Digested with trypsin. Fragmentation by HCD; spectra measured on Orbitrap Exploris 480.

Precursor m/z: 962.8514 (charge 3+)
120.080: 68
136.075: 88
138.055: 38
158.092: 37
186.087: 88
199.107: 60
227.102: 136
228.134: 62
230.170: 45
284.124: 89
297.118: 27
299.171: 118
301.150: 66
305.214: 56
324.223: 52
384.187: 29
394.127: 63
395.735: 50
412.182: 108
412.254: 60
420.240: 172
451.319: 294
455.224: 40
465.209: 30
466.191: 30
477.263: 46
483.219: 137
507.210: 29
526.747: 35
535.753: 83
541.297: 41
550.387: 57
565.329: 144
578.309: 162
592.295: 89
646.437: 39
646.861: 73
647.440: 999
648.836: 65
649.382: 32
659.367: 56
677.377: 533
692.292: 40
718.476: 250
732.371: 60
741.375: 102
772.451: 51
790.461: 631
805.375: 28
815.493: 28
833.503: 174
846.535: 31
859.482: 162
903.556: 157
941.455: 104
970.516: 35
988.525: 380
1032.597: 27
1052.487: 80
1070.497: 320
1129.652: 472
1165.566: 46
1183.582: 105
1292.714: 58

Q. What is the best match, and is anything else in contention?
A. [+304.2071]-DGTVLC[+47.9847]ELINALYPEGQAPVK[+304.2071]
Assignment confidence: probable, 90%
Other candidates: none found

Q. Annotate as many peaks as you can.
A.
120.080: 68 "unknown"
136.075: 88 "imm Y"
138.055: 38 "unknown"
158.092: 37 "int(NA-28)"
186.087: 88 "int(NA)"
199.107: 60 "int(PE-28)"
227.102: 136 "int(PE)"
228.134: 62 "int(IN)"
230.170: 45 "unknown"
284.124: 89 "int(PEG)"
297.118: 27 "unknown"
299.171: 118 "int(INA)"
301.150: 66 "unknown"
305.214: 56 "tag ion"
324.223: 52 "y3^2+"
384.187: 29 "unknown"
394.127: 63 "int(LC[+47.9847]E)"
395.735: 50 "unknown"
412.182: 108 "int(PEGQ)"
412.254: 60 "int(LINA)"
420.240: 172 "b1"
451.319: 294 "y1"
455.224: 40 "unknown"
465.209: 30 "unknown"
466.191: 30 "unknown"
477.263: 46 "b2"
483.219: 137 "int(PEGQA)"
507.210: 29 "int(LC[+47.9847]EL)"
526.747: 35 "unknown"
535.753: 83 "unknown"
541.297: 41 "unknown"
550.387: 57 "y2"
565.329: 144 "y8^2+"
578.309: 162 "b3"
592.295: 89 "unknown"
646.437: 39 "unknown"
646.861: 73 "y9^2+"
647.440: 999 "y3"
648.836: 65 "unknown"
649.382: 32 "a4"
659.367: 56 "b4-18"
677.377: 533 "b4"
692.292: 40 "unknown"
718.476: 250 "y4"
732.371: 60 "unknown"
741.375: 102 "unknown"
772.451: 51 "b5-18"
790.461: 631 "b5"
805.375: 28 "unknown"
815.493: 28 "unknown"
833.503: 174 "unknown"
846.535: 31 "y5"
859.482: 162 "unknown"
903.556: 157 "y6"
941.455: 104 "b6"
970.516: 35 "unknown"
988.525: 380 "unknown"
1032.597: 27 "y7"
1052.487: 80 "b7-18"
1070.497: 320 "b7"
1129.652: 472 "y8"
1165.566: 46 "b8-18"
1183.582: 105 "b8"
1292.714: 58 "y9"

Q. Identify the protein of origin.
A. Transgelin-2 (TAGLN2, P37802), residues 58 to 78.